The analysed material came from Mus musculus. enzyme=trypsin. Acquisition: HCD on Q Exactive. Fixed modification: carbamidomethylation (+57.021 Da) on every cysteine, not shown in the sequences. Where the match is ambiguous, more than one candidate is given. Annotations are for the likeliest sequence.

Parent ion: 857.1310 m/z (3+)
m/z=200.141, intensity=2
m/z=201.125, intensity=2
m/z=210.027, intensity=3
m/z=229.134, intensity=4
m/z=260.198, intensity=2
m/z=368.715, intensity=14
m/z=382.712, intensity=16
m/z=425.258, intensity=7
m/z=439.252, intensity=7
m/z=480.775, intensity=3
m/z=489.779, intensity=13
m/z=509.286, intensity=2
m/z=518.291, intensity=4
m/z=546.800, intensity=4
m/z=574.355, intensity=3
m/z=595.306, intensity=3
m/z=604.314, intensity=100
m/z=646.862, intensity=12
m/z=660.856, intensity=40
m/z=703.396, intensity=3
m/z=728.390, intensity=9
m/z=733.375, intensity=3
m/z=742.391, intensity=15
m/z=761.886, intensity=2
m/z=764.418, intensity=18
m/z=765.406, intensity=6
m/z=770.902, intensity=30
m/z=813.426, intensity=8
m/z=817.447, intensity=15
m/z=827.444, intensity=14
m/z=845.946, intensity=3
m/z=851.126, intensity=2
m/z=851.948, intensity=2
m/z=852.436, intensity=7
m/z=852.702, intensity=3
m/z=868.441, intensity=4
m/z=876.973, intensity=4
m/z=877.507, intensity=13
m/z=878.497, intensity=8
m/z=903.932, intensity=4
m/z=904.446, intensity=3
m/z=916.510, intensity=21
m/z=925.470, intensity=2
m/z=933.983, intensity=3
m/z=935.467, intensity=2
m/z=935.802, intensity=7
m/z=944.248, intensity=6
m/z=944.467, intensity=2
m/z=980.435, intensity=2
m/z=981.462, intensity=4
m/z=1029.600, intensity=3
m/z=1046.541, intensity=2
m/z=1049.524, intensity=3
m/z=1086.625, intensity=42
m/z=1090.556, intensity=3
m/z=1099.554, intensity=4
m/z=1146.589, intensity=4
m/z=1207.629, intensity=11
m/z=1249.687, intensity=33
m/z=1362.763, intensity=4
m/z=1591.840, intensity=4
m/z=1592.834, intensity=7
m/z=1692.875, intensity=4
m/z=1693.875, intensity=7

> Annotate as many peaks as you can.
a2 at 200.141; internal SL at 201.125; y2 at 260.198; b7^2 at 382.712; b8^2 at 439.252; b9-H2O^2 at 480.775; b9^2 at 489.779; b10-H2O^2 at 509.286; b10^2 at 518.291; b11^2 at 546.800; y5 at 574.355; b12-H2O^2 at 595.306; b12^2 at 604.314; b13^2 at 660.856; y6 at 703.396; b14-H2O^2 at 733.375; b14^2 at 742.391; b15-H2O^2 at 761.886; b7 at 764.418; b15^2 at 770.902; y7 at 817.447; b16^2 at 827.444; parent-H2O^3 at 851.126; b17^2 at 876.973; b8 at 877.507; y8 at 916.510; b18-NH3^2 at 925.470; b18^2 at 933.983; y9 at 1029.600; b20-H2O^2 at 1046.541; y10 at 1086.625; b21-NH3^2 at 1090.556; b22-H2O^2 at 1146.589; b12 at 1207.629; y11 at 1249.687; y12 at 1362.763; y15 at 1591.840; y16 at 1692.875; y16 M+1 at 1693.875

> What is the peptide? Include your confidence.
NLRVGSHITGGDIYGIVNENSLIK - very strong

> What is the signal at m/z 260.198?
Peak at m/z 260.198, assigned y2: the last 2 residues (IK), charge 1+.

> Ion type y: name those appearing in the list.
y2, y5, y6, y7, y8, y9, y10, y11, y12, y15 and y16.